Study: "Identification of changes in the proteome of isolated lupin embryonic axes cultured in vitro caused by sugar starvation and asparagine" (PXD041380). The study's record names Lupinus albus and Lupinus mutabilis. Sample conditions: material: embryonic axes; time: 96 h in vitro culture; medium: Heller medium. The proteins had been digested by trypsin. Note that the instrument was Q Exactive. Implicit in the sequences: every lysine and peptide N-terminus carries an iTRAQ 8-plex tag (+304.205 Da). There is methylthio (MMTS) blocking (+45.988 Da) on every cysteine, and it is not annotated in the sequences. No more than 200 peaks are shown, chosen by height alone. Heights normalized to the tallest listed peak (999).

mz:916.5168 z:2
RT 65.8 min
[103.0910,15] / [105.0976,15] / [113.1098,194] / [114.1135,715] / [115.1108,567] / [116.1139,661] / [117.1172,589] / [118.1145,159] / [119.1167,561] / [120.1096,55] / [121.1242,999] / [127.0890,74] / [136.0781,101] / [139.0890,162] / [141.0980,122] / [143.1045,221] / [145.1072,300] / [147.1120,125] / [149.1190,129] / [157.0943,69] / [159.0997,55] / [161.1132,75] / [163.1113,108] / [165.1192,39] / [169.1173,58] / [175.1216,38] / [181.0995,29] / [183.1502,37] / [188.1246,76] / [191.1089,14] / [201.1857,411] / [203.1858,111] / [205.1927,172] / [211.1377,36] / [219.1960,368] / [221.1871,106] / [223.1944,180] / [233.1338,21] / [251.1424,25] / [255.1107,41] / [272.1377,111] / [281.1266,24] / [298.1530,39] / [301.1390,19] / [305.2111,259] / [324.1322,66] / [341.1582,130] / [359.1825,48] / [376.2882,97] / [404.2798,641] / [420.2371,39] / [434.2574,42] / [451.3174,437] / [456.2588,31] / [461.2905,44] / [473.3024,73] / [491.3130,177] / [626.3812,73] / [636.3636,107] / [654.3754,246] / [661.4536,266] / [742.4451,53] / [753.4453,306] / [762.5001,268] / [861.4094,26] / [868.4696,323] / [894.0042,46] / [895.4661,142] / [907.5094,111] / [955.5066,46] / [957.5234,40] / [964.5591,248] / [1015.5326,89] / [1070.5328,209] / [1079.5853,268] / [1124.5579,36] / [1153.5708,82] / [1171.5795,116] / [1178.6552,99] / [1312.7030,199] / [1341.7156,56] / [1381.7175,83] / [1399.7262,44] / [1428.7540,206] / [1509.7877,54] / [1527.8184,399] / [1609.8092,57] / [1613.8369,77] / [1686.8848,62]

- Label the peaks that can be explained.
  y1+ +K = 451.3174; y3+ +PL = 661.4536; y4+ +T = 762.5001; y6+ +SD = 964.5591; y7+ +N[Deamidated] = 1079.5853; y8+ +V = 1178.6552; y9+ +Y = 1341.7156; y10+ +S = 1428.7540; b1+ +V = 404.2798; b2+ +S = 491.3130; b3+ +Y = 654.3754; b4+ +V = 753.4453; b5+ +N[Deamidated] = 868.4696; b6+ +S = 955.5066; b7+ +D = 1070.5328; b8+ +T = 1171.5795; b10+ +PL = 1381.7175; b2-H2O+ = 473.3024; b3-H2O+ = 636.3636; b8-H2O+ = 1153.5708; a1+ = 376.2882; a3+ = 626.3812; prec-H2O++ = 907.5094; Y immonium = 136.0781; whole tag = 305.2111; reporter ion = 113.1098; reporter ion = 114.1135; reporter ion = 115.1108; reporter ion = 116.1139; reporter ion = 117.1172; reporter ion = 118.1145; reporter ion = 119.1167; reporter ion = 120.1096

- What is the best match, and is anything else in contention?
  VSYVN[Deamidated]SDTPLK
Chance of being right: 0.99

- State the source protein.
  Putative L-ascorbate oxidase (Lalb_Chr05g0226881, A0A6A5MGS2, Lupinus albus), residues 371 to 381 (not unique: other genes encoding it, 2).